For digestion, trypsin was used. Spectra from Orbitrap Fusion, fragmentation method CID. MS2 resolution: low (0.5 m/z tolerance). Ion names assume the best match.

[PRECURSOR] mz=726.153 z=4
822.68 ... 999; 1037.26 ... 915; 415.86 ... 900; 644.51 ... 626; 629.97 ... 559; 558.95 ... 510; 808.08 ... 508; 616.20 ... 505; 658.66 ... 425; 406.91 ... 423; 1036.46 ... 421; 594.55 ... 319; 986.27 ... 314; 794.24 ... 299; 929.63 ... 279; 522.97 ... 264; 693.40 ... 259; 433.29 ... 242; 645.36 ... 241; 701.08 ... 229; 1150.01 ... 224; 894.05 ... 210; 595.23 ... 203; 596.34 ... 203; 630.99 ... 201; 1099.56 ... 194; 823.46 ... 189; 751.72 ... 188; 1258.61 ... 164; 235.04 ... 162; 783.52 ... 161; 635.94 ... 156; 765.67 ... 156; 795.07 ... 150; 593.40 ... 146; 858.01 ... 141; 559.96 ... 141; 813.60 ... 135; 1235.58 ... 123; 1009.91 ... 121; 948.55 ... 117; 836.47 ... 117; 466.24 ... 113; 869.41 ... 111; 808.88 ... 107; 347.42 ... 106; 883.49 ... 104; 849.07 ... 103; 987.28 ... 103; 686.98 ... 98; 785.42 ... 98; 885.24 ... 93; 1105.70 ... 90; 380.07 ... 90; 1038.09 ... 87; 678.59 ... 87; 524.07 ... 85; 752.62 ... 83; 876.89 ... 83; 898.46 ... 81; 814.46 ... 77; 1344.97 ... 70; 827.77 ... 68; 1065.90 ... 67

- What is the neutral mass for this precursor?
  2900.583 Da = 4 × (m/z − 1.00728).

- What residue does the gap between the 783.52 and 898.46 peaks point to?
  The observed gap, 114.94, agrees with the residue mass of aspartate (D), 115.03.

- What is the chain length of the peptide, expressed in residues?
  It contains 23 residues.

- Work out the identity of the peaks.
    347.42 y_4^2+
  415.86 y_5^2+
  433.29 y_2
  466.24 y_6^2+
  522.97 y_7^2+
  558.95 b_8^2+
  594.55 b_9^2+
  616.20 y_8^2+
  629.97 b_10^2+
  644.51 y_9^2+
  658.66 b_11^2+
  686.98 b_12^2+
  693.40 y_4
  701.08 y_10^2+ or y_18-H2O^3+
  751.72 b_13^2+
  765.67 y_11^2+
  783.52 b_5
  794.24 y_12^2+
  808.08 b_14^2+
  822.68 y_13^2+
  827.77 b_15-H2O^2+
  836.47 b_15^2+
  858.01 y_14^2+
  898.46 b_6
  986.27 b_17^2+
  1036.46 b_18^2+
  1235.58 b_21^2+
  1258.61 b_10

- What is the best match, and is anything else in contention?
  (tmt)-EVVLLDFAAAGGELGWLTHPYGK(tmt)
Probability correct: 99%

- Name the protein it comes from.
  Ephrin type-A receptor 2 (EPHA2, P29317), residues 28 to 50.

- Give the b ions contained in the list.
  b5, b6, b8, b9, b10, b11, b12, b13, b14, b15, b17, b18 and b21.

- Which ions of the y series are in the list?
  y2, y4, y5, y6, y7, y8, y9, y11, y12, y13 and y14.